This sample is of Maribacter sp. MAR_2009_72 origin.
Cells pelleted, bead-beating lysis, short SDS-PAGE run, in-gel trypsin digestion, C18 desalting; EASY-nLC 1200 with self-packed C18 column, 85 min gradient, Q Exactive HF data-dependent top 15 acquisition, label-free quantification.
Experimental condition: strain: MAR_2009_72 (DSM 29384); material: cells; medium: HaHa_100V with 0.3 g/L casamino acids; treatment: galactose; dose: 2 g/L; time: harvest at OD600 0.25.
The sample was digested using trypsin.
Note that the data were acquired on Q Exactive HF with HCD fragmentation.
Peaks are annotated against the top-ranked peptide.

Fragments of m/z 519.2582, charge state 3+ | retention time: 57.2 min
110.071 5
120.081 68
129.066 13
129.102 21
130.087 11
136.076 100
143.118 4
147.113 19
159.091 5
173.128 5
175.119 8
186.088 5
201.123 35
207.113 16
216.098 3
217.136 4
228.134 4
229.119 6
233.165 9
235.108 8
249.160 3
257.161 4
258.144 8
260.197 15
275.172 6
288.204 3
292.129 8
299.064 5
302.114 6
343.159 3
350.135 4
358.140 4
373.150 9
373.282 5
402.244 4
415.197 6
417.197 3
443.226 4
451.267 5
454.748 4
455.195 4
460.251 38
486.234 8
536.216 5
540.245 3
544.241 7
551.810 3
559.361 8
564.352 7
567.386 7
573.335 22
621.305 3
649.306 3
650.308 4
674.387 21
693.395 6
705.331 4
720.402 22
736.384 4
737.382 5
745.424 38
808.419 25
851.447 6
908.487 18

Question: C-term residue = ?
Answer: That is lysine (K).

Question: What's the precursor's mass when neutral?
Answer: By the relation M = (m/z − 1.00728) × 3, M is 1554.753 Da.

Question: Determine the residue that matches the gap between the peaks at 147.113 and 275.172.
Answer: The distance between the peaks is 128.059, which fits the residue mass of glutamine (Q), 128.059.

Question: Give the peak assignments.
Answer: 120.081 [immonium F], 129.102 [y1-H2O], 130.087 [y1-NH3], 147.113 [y1], 228.134 [b2], 257.161 [y2-H2O], 258.144 [y2-NH3], 275.172 [y2], 343.159 [b3], 443.226 [y4-NH3], 460.251 [y4], 540.245 [b5-H2O], 573.335 [y5], 720.402 [y6], 851.447 [y7]

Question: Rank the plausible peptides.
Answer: INDQSFMFIGQQK
Posterior probability: 0.99

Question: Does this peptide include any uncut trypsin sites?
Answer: Zero missed sites.

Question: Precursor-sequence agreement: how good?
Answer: We calculate m/z 519.2573, so the error is +1.7 ppm.

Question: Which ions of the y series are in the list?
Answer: y1, y2, y4, y5, y6 and y7.